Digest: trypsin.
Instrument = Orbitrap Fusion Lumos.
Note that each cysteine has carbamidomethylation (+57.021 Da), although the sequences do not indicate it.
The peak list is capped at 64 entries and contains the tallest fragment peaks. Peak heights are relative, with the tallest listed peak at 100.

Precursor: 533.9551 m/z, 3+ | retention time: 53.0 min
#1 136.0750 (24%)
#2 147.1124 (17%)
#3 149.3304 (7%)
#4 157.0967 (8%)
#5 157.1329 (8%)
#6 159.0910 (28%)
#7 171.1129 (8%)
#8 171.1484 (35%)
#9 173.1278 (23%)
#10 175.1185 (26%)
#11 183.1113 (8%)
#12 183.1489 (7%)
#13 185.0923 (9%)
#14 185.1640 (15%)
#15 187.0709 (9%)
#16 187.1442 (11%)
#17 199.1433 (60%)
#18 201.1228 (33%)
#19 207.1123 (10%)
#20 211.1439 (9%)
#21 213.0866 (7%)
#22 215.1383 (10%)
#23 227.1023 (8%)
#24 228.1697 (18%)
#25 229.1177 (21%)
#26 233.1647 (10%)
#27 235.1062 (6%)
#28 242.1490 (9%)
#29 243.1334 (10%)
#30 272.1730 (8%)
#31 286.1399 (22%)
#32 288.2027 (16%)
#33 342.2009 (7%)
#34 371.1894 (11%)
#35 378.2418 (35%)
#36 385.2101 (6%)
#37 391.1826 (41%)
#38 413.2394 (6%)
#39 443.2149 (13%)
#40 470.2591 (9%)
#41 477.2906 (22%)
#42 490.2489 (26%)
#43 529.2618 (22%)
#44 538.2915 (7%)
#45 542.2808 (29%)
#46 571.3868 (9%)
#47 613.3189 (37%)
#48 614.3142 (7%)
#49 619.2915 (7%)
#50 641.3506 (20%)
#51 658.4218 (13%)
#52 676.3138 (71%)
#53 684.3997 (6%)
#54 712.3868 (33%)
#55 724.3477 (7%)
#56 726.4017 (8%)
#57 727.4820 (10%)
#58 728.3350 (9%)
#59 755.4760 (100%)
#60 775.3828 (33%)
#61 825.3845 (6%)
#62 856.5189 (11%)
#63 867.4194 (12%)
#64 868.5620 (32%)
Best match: VEIEAVAIVGEVKDE - 99%
Molecular formula: C70H118N16O26; Intensity explained: 33%; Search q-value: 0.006
Peak annotations:
mz,ion
676.3138,y6
391.1826,y3
775.3828,y7
201.1228,a2
712.3868,b7
542.2808,b5
490.2489,y4
286.1399,internal VGE
229.1177,b2
641.3506,b6
443.2149,internal EIEA
371.1894,internal EAVA
242.1490,internal AVA
342.2009,b3
619.2915,y5
413.2394,internal IEAV
385.2101,internal VGEV